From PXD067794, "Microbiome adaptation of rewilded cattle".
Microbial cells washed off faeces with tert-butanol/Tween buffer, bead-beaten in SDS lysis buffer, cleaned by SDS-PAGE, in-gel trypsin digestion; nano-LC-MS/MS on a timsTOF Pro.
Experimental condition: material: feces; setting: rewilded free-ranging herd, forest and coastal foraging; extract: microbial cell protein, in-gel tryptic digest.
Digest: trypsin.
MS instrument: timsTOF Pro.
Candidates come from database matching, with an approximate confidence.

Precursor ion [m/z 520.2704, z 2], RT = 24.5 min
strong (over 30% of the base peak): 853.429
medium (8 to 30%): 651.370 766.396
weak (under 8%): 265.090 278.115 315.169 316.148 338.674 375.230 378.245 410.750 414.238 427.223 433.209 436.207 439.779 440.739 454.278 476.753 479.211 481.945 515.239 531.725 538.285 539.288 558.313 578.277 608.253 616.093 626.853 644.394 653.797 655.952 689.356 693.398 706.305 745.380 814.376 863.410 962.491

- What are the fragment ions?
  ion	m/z
int(SDL)	316.15
y7++	427.22
y8++	476.75
int(SDLY)	479.21
y4	538.29
y5	651.37
y6	766.40
y7	853.43

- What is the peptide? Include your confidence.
  SVSDLYVQ[Deamidated]K
Certainty: 95%

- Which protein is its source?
  Serpin family D member 1 (SERPIND1, F6R4P6), residues 287 to 295.